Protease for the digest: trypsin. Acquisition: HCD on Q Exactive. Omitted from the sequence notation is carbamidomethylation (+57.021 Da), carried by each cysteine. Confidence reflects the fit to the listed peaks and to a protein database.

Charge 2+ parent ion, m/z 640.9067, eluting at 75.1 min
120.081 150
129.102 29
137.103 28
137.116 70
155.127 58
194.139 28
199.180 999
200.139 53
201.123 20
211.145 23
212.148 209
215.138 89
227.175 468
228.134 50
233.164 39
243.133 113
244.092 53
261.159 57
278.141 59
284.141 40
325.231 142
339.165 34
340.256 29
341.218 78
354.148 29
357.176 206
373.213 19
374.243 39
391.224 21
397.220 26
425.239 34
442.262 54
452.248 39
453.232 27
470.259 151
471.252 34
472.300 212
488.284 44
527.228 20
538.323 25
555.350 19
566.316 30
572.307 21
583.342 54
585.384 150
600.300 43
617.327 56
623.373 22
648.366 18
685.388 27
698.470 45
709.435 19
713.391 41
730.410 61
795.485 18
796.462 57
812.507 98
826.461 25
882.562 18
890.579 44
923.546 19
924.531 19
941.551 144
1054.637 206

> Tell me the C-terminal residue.
Lysine (K).

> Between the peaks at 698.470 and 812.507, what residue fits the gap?
Taking the difference yields 114.037, in agreement with asparagine (N), residue mass 114.043.

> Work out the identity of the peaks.
155.127 y1, 212.148 y2, 325.231 y3, 472.300 y4, 585.384 y5, 698.470 y6, 812.507 y7, 941.551 y8, 1054.637 y9, 227.175 b2, 340.256 b3, 583.342 b5, 137.116 y1-H2O, 194.139 y2-H2O, 795.485 y7-NH3, 923.546 y8-H2O, 924.531 y8-NH3, 566.316 b5-NH3, 199.180 a2, 555.350 a5, 200.139 internal NI-CO, 215.138 internal IE-CO, 228.134 internal NI, 233.164 internal LF-CO, 243.133 internal IE, 244.092 internal EN, 261.159 internal LF, 339.165 internal IEN-H2O, 341.218 internal NIL, 357.176 internal IEN, 374.243 internal ILF, 470.259 internal IIEN, 488.284 internal NILF, 120.081 immonium F

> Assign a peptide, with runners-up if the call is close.
LIIENILFLGK(+8), very strong

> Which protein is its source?
Zinc finger MYM-type protein 1 (ZMYM1, Q5SVZ6), residues 556 to 566.

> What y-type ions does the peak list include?
y1, y2, y3, y4, y5, y6, y7, y8 and y9.